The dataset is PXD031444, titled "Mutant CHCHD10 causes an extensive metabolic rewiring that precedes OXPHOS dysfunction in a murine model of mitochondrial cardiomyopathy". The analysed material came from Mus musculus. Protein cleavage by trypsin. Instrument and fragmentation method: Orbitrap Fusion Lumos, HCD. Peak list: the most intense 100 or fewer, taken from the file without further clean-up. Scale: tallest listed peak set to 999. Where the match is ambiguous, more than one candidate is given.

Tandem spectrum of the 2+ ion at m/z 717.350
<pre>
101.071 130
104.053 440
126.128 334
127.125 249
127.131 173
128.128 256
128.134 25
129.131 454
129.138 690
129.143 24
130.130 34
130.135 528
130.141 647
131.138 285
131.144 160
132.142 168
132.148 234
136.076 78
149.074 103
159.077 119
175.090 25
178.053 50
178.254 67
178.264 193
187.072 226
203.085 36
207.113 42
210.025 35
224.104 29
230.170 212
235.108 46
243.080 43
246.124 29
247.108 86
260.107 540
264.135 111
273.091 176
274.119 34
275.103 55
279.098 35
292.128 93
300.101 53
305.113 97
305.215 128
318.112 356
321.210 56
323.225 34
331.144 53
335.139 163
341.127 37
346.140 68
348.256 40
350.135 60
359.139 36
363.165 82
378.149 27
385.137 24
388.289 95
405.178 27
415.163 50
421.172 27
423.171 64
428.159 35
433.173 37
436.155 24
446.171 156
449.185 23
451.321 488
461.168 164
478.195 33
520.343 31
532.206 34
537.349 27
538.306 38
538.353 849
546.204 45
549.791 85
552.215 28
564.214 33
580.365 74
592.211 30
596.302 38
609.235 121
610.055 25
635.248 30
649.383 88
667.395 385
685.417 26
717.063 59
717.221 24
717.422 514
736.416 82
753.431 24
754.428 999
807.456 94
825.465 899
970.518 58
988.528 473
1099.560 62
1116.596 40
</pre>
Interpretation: DAMQYASESK[TMTpro] [very strong]
Chemical formula: C54[13C]7H97N13[15N]2O22S; Monoisotopic mass: 1432.6829 Da; Explained intensity: 78%; Cleavages seen: 8 of 9; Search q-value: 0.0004; Precursor neutral mass: 1432.685 Da
Assigned peaks:
| m/z | ion |
|---|---|
| 451.321 | y1 |
| 538.353 | y2 |
| 667.395 | y3 |
| 754.428 | y4 |
| 825.465 | y5 |
| 988.528 | y6 |
| 1116.596 | y7 |
| 187.072 | b2 |
| 318.112 | b3 |
| 446.171 | b4 |
| 609.235 | b5 |
| 520.343 | y2-18 |
| 649.383 | y3-18 |
| 736.416 | y4-18 |
| 807.456 | y5-18 |
| 970.518 | y6-18 |
| 1099.560 | y7-17 |
| 549.791 | y7-18(2+) |
| 300.101 | b3-18 |
| 428.159 | b4-18 |
| 592.211 | b5-17 |
| 159.077 | a2 |
| 175.090 | internal AM-28 |
| 203.085 | internal AM |
| 207.113 | internal YA-28 |
| 235.108 | internal YA |
| 260.107 | internal MQ |
| 264.135 | internal QY-28 |
| 292.128 | internal QY |
| 331.144 | internal AMQ |
| 363.165 | internal QYA |
| 423.171 | internal MQY |
| 101.071 | Imm-Q |
| 104.053 | Imm-M |
| 136.076 | Imm-Y |
| 305.215 | cleaved tag |
| 126.128 | tag reporter |
| 127.125 | tag reporter |
| 127.131 | tag reporter |
| 128.128 | tag reporter |
| 128.134 | tag reporter |
| 129.131 | tag reporter |
| 129.138 | tag reporter |
| 129.143 | tag reporter |
| 130.130 | tag reporter |
| 130.135 | tag reporter |
| 130.141 | tag reporter |
| 131.138 | tag reporter |
| 131.144 | tag reporter |
| 132.142 | tag reporter |
| 132.148 | tag reporter |